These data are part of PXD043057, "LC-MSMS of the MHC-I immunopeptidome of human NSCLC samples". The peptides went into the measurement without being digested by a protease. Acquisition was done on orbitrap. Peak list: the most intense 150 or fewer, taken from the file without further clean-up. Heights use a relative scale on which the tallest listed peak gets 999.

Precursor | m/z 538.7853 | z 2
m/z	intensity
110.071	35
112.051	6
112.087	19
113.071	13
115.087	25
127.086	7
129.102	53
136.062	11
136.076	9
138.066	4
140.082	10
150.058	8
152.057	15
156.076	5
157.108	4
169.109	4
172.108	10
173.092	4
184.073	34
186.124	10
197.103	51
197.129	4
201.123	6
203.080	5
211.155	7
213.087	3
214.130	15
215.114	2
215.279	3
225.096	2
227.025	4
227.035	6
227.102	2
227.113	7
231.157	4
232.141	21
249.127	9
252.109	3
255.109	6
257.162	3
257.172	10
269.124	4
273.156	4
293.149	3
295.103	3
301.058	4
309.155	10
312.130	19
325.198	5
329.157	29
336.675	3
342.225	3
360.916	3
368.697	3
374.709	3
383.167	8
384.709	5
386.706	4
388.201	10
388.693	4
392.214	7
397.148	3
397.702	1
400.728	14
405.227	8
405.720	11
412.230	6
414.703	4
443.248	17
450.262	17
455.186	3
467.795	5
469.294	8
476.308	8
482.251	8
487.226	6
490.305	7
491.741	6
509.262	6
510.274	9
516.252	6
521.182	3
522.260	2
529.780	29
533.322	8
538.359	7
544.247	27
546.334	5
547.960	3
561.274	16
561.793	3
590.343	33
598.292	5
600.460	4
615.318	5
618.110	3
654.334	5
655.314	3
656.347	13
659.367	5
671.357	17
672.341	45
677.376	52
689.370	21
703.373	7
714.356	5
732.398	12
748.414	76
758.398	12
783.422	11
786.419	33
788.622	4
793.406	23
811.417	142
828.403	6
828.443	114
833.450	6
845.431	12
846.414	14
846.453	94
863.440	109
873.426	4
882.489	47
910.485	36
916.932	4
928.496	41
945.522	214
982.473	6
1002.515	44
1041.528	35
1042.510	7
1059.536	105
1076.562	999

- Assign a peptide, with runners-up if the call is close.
  GRDASGKRVM
Estimated confidence: high

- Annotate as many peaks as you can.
  150.058: y1; 249.127: y2; 405.227: y3; 533.322: y4; 590.343: y5; 677.376: y6; 748.414: y7; 374.709: y7²⁺; 863.440: y8; 510.274: y9²⁺; 214.130: b2; 329.157: b3; 487.226: b5; 544.247: b6; 672.341: b7; 336.675: b7²⁺; 828.443: b8; 388.201: y3-NH3; 659.367: y6-H2O; 845.431: y8-H2O; 846.414: y8-NH3; 1002.515: y9-NH3; 197.103: b2-NH3; 312.130: b3-NH3; 383.167: b4-NH3; 654.334: b7-H2O; 655.314: b7-NH3; 811.417: b8-NH3; 405.720: b8-H2O²⁺; 910.485: b9-NH3; 516.252: a6; 529.780: precursor-H2O²⁺; 1076.562: precursor; 273.156: int. SGK; 342.225: int. GKR; 112.087: Imm-R-NH3

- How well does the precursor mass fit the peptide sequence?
  Error in ppm: +0.4 (calculated m/z 538.7851).

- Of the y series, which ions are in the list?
  y1, y2, y3, y4, y5, y6, y7, y8 and y9.

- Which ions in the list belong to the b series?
  b2, b3, b5, b6, b7 and b8.